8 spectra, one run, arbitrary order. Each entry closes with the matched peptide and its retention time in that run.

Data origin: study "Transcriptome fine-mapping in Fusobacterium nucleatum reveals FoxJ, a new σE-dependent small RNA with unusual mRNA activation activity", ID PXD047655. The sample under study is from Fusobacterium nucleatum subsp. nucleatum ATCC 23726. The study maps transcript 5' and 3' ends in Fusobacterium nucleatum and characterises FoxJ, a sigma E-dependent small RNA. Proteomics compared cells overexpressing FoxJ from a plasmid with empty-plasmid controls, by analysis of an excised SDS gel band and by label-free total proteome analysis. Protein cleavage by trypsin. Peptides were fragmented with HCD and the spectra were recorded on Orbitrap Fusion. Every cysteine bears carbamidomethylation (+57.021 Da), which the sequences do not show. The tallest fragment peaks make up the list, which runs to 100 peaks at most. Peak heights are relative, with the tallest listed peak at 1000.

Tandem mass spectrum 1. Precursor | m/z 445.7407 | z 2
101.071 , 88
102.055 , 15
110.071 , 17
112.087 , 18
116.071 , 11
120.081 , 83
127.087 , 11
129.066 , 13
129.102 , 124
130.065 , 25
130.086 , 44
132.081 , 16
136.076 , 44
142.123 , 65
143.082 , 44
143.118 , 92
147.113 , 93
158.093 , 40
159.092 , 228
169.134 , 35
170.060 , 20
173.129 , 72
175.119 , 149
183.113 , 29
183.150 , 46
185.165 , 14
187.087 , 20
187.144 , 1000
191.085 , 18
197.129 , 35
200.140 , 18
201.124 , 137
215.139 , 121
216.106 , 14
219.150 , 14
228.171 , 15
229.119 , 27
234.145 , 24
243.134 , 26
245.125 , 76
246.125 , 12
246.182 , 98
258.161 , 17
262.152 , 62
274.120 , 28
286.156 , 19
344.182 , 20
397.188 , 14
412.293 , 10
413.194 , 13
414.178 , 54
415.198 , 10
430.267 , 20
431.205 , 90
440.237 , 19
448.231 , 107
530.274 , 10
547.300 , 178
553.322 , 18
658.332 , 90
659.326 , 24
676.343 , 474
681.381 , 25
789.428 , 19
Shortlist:
* TIEVWSR | 0.99
Ion assignments: E immonium = 102.055; R-NH3 immonium = 112.087; y(1)-NH3 = 158.093; W immonium = 159.092; y(1) = 175.119; a(2) = 187.144; b(2)-H2O = 197.129; int EV-CO = 201.124; b(2) = 215.139; int EV = 229.119; int IE = 243.134; y(2)-NH3 = 245.125; int WS-CO = 246.125; int VW-CO = 258.161; y(2) = 262.152; int WS = 274.120; int VW = 286.156; b(3) = 344.182; int EVW-H2O = 397.188; int EVW = 415.198; y(3)-NH3 = 431.205; y(3) = 448.231; y(4)-NH3 = 530.274; y(4) = 547.300; y(5)-H2O = 658.332; y(5) = 676.343; y(6) = 789.428
Recorded at 60.9 min

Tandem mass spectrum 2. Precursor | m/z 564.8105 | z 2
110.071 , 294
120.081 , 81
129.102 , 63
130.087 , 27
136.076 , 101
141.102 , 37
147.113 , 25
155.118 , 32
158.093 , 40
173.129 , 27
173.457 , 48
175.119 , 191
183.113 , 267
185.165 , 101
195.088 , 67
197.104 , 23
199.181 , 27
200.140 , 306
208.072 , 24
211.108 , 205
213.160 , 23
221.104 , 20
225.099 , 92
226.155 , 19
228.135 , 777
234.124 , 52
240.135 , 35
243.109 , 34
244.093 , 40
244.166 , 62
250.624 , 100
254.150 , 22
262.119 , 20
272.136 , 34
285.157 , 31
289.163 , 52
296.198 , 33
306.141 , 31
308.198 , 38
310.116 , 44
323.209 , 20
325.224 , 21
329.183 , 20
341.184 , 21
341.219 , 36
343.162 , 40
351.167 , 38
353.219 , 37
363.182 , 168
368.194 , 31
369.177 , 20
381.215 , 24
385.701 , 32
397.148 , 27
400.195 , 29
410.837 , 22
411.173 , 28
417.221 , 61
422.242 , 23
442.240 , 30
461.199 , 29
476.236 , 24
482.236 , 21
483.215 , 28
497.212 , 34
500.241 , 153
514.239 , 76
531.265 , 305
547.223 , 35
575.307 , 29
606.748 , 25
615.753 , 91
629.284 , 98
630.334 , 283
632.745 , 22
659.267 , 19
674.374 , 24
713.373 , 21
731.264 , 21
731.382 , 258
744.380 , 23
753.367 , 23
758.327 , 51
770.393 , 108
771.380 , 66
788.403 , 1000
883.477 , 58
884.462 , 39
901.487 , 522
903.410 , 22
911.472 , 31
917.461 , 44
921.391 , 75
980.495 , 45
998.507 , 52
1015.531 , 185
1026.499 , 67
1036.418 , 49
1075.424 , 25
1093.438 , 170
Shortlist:
* INLGTVNQNR | 0.99
Ion assignments: y(1)-NH3 = 158.093; y(1) = 175.119; a(2) = 200.140; b(2)-NH3 = 211.108; b(2) = 228.135; int NQ = 243.109; y(2)-NH3 = 272.136; int NLG = 285.157; y(2) = 289.163; b(3)-H2O = 323.209; b(3) = 341.219; b(4)-NH3 = 381.215; y(7)-H2O(2+) = 385.701; y(3)-NH3 = 400.195; y(3) = 417.221; y(8)-H2O(2+) = 442.240; y(4)-NH3 = 514.239; y(4) = 531.265; y(5) = 630.334; y(6)-H2O = 713.373; y(6) = 731.382; y(7)-H2O = 770.393; y(7)-NH3 = 771.380; y(7) = 788.403; y(8)-H2O = 883.477; y(8)-NH3 = 884.462; y(8) = 901.487; y(9)-NH3 = 998.507; y(9) = 1015.531
Probable second peptide in the scan: LNFSHGDYEEHGMR [z=3] - y(3) = 363.182; y(4) = 500.241; y(5) = 629.284; y(6) = 758.327; y(7) = 921.391; y(8) = 1036.418; y(9) = 1093.438
Recorded at 50.0 min

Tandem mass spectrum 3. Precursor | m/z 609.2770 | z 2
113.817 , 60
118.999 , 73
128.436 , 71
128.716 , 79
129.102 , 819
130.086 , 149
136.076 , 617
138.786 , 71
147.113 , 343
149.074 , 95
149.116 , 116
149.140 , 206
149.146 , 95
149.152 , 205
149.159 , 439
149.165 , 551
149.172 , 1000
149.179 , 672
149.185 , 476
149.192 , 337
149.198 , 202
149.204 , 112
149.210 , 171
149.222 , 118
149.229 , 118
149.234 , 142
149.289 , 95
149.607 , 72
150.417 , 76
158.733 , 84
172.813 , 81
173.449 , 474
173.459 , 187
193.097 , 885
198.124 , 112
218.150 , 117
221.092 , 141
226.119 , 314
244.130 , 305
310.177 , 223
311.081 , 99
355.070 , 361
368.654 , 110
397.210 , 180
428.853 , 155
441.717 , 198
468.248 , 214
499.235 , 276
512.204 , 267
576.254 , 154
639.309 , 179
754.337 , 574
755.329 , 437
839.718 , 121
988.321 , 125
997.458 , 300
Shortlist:
* GYDKDGNASYK | 0.99
Ion assignments: y(1)-H2O = 129.102; y(1)-NH3 = 130.086; Y immonium = 136.076; y(1) = 147.113; a(2) = 193.097; b(2) = 221.092; y(2) = 310.177; y(3) = 397.210; y(8)(2+) = 441.717; y(4) = 468.248; y(9)(2+) = 499.235; y(6) = 639.309; y(7) = 754.337; y(9) = 997.458
Recorded at 27.6 min

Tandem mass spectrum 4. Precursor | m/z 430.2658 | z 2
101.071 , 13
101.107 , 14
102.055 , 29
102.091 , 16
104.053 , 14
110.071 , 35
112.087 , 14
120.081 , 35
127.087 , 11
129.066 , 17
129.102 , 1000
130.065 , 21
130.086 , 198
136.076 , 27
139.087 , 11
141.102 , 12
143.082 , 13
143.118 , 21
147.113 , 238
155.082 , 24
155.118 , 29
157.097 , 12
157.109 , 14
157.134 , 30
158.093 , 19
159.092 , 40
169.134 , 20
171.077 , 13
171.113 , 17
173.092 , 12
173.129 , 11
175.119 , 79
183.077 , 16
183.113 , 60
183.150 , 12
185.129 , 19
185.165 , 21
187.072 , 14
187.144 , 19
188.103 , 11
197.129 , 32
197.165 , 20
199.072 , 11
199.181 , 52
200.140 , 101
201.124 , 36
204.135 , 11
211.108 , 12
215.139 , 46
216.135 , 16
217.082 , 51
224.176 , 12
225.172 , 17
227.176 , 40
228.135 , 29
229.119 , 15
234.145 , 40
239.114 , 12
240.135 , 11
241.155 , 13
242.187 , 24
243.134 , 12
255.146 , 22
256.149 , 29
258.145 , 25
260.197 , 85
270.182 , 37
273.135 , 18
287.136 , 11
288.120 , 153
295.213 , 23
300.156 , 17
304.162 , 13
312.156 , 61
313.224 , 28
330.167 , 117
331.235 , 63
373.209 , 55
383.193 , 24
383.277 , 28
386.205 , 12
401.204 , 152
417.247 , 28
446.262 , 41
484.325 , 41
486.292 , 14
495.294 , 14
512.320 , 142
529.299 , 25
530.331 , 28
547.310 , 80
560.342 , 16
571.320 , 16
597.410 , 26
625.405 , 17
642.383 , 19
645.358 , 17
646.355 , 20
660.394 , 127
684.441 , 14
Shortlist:
* AKLTDAIK | 0.99
Ion assignments: K immonium = 101.107; y(1)-H2O = 129.102; y(1)-NH3 = 130.086; y(1) = 147.113; b(2)-NH3 = 183.113; b(2) = 200.140; y(2)-H2O = 242.187; b(5)-H2O(2+) = 256.149; y(2) = 260.197; int TDA = 288.120; b(3)-H2O = 295.213; int DAI = 300.156; int LTD-H2O = 312.156; b(3) = 313.224; int LTD = 330.167; y(3) = 331.235; int LTDA = 401.204; y(4) = 446.262; b(5) = 529.299; y(5) = 547.310; y(6)-H2O = 642.383; y(6) = 660.394
Recorded at 38.3 min

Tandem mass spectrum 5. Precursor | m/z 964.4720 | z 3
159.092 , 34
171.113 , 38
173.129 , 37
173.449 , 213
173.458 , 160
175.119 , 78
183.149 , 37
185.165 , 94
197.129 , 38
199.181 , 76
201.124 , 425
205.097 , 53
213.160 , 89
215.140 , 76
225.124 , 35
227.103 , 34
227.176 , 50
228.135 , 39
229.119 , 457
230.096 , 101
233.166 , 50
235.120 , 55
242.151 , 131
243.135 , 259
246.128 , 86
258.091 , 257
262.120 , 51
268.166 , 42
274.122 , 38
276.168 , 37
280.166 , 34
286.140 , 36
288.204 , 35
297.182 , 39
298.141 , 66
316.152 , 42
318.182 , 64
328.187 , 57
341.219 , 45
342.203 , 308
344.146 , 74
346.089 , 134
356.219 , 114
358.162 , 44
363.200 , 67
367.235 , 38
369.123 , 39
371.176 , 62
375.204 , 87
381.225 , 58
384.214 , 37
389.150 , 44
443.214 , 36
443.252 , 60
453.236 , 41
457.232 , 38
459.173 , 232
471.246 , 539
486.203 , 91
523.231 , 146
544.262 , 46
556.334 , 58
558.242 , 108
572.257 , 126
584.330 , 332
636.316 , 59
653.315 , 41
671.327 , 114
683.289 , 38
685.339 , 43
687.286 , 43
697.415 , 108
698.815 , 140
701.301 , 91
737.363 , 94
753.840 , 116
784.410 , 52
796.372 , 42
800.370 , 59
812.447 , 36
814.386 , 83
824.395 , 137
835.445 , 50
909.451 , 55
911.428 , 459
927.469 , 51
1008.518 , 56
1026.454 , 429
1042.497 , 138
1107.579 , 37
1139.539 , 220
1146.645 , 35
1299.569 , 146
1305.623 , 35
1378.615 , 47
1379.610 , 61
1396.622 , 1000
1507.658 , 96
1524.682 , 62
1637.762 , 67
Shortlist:
* DIIEIIDDDIVLQPCIDSSTICSTR | 0.99
Ion assignments: y(1) = 175.119; int IV-CO = 185.165; int TI-H2O = 197.129; int II-CO = 199.181; a(2) = 201.124; int IV = 213.160; int TI = 215.140; int IE-H2O = 225.124; int II = 227.176; b(2) = 229.119; int PC-CO = 230.096; int LQ = 242.151; int IE = 243.135; int CI-CO = 246.128; int PC = 258.091; y(4)(2+) = 262.120; int CI = 274.122; y(2) = 276.168; int IDS-H2O = 298.141; int IDS = 316.152; int DIV = 328.187; int VLQ = 341.219; b(3) = 342.203; int IDD = 344.146; int DDD = 346.089; int IIE = 356.219; y(3) = 363.200; int PCI = 371.176; int CID = 389.150; int DDIV = 443.214; a(4) = 443.252; b(4)-H2O = 453.236; int IIDD = 457.232; int IDDD = 459.173; b(4) = 471.246; int PCID = 486.203; y(4) = 523.231; a(5) = 556.334; b(5) = 584.330; y(5) = 636.316; b(6) = 697.415; y(12)(2+) = 698.815; y(6) = 737.363; y(13)-H2O(2+) = 753.840; b(7) = 812.447; y(7) = 824.395; b(8)-H2O = 909.451; y(8) = 911.428; b(8) = 927.469; y(9) = 1026.454; b(9) = 1042.497; y(10) = 1139.539; y(11) = 1299.569; y(12)-H2O = 1378.615; y(12)-H2O iso1 = 1379.610; y(12) = 1396.622; y(13)-NH3 = 1507.658; y(13) = 1524.682; y(14) = 1637.762
Recorded at 130.2 min

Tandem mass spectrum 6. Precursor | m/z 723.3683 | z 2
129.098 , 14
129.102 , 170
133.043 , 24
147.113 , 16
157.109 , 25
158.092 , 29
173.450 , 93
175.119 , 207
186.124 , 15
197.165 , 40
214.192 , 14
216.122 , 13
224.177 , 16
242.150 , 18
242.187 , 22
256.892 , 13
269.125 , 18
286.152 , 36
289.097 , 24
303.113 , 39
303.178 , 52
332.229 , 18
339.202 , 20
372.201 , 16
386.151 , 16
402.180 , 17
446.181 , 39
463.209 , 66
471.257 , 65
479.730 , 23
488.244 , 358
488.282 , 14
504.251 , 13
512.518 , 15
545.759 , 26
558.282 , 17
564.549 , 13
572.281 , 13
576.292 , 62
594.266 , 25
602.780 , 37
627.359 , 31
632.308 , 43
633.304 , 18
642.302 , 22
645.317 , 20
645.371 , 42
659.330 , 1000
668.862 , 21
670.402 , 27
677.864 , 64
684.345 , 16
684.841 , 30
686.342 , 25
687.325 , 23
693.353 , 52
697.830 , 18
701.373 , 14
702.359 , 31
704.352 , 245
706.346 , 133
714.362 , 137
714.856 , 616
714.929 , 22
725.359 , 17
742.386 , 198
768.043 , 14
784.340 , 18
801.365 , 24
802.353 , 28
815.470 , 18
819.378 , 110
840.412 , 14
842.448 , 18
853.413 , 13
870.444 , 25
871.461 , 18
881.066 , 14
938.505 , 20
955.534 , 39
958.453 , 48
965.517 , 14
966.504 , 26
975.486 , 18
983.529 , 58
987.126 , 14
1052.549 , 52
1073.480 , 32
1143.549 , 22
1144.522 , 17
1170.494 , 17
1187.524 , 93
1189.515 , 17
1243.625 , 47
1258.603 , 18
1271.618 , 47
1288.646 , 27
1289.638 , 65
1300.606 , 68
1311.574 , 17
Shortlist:
* KLNDRDQLCQR | 0.99
Ion assignments: C(cam) immonium = 133.043; y(1)-H2O = 157.109; y(1)-NH3 = 158.092; y(1) = 175.119; a(2) = 214.192; b(2)-H2O = 224.177; int QL = 242.150; b(2) = 242.187; y(2)-NH3 = 286.152; int CQ = 289.097; y(2) = 303.178; b(3)-NH3 = 339.202; int QLC = 402.180; y(3)-NH3 = 446.181; y(3) = 463.209; b(4) = 471.257; y(7)-NH3(2+) = 479.730; y(7)(2+) = 488.244; y(8)(2+) = 545.759; y(4)-H2O = 558.282; b(9)(2+) = 572.281; y(4) = 576.292; y(9)-NH3(2+) = 594.266; y(9)(2+) = 602.780; b(5) = 627.359; y(5)-NH3 = 687.325; y(5) = 704.352; prec-H2O(2+) = 714.362; prec-NH3(2+) = 714.856; b(6)-NH3 = 725.359; b(6) = 742.386; y(6)-H2O = 801.365; y(6)-NH3 = 802.353; y(6) = 819.378; a(7) = 842.448; b(7)-NH3 = 853.413; b(7) = 870.444; a(8) = 955.534; y(7)-NH3 = 958.453; b(8)-H2O = 965.517; b(8)-NH3 = 966.504; y(7) = 975.486; b(8) = 983.529; y(8)-NH3 = 1073.480; b(9) = 1143.549; y(9)-NH3 = 1187.524; a(10) = 1243.625; b(10) = 1271.618; y(10)-NH3 = 1300.606
Recorded at 30.3 min

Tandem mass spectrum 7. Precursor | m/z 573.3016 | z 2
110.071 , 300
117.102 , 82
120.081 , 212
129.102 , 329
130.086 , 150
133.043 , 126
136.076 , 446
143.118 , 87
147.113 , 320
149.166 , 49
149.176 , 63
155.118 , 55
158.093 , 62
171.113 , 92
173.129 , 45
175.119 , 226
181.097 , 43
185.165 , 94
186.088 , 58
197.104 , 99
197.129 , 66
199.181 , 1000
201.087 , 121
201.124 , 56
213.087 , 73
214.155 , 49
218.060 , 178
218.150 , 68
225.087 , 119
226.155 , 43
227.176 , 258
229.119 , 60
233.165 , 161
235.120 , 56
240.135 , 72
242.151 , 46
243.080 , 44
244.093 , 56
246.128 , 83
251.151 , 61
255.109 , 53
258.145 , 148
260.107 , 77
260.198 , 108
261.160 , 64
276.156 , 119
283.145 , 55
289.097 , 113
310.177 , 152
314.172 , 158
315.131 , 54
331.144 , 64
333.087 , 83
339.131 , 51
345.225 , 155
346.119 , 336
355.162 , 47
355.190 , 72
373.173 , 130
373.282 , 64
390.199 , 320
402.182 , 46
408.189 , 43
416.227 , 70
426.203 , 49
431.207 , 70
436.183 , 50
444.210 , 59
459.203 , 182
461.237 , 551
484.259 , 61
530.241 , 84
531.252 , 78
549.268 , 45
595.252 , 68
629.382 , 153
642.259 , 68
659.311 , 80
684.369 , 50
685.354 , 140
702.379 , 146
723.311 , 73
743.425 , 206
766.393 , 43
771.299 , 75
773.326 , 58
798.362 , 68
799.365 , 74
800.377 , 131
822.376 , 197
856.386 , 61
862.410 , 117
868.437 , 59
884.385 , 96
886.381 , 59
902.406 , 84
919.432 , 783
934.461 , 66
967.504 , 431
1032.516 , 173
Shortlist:
* ILGCQIANEK | 0.99
Ion assignments: y(1)-H2O = 129.102; y(1)-NH3 = 130.086; C(cam) immonium = 133.043; y(1) = 147.113; a(2) = 199.181; b(2) = 227.176; y(2)-H2O = 258.145; y(2) = 276.156; int ANE = 315.131; int LGC = 331.144; int GCQ = 346.119; y(3)-NH3 = 373.173; y(3) = 390.199; int CQI = 402.182; y(4)-NH3 = 444.210; int LGCQ = 459.203; y(4) = 461.237; y(6)-H2O = 684.369; y(6)-NH3 = 685.354; y(6) = 702.379; y(7) = 862.410; y(8)-NH3 = 902.406; y(8) = 919.432; y(9) = 1032.516
Recorded at 50.0 min

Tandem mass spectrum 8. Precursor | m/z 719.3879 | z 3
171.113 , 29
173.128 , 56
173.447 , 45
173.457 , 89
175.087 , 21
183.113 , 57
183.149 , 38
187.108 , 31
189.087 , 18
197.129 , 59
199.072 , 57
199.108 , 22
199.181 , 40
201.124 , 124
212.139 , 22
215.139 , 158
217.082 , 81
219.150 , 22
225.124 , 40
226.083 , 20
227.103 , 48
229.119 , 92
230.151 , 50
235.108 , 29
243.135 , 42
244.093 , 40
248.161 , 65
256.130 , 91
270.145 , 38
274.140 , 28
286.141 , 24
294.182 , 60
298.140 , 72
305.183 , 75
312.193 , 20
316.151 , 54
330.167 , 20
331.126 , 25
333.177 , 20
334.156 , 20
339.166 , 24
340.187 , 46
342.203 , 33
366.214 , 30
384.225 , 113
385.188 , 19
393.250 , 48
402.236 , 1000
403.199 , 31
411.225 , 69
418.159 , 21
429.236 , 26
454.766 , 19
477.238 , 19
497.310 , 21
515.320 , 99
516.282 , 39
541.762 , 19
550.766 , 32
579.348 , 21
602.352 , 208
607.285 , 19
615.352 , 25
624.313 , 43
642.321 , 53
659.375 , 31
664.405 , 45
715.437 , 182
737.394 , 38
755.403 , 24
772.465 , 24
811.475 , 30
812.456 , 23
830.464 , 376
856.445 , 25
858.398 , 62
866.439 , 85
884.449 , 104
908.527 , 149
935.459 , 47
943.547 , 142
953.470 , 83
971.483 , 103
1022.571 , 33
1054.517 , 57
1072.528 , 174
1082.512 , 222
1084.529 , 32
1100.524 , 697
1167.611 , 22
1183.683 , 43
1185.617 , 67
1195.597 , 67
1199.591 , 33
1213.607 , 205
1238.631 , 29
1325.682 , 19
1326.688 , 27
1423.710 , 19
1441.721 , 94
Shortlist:
* ELNERLESEIIDISLPGTK | 0.99
Ion assignments: int IS-CO = 173.128; int IS-H2O = 183.113; int ES-CO = 189.087; int ES-H2O = 199.072; int IS = 201.124; a(2) = 215.139; int ES = 217.082; b(2)-H2O = 225.124; int NE-H2O = 226.083; int ID = 229.119; y(2)-H2O = 230.151; b(2) = 243.135; int NE = 244.093; y(2) = 248.161; int PGT = 256.130; int DIS-H2O = 298.140; y(3) = 305.183; int DIS = 316.151; int LES = 330.167; b(3)-H2O = 339.166; int IID = 342.203; y(4)-H2O = 384.225; y(4) = 402.236; int IDIS = 429.236; b(8)-H2O(2+) = 477.238; y(5)-H2O = 497.310; y(5) = 515.320; b(9)-H2O(2+) = 541.762; b(9)(2+) = 550.766; y(6) = 602.352; b(5)-H2O = 624.313; b(5) = 642.321; y(7) = 715.437; b(6)-H2O = 737.394; b(6) = 755.403; y(8)-H2O = 812.456; y(8) = 830.464; b(7)-H2O = 866.439; b(7) = 884.449; y(9) = 943.547; b(8)-H2O = 953.470; b(8) = 971.483; a(9) = 1072.528; b(9)-H2O = 1082.512; b(9) = 1100.524; a(10) = 1185.617; b(10)-H2O = 1195.597; b(10) = 1213.607; b(11) = 1326.688; b(12)-H2O = 1423.710; b(12) = 1441.721
Recorded at 106.2 min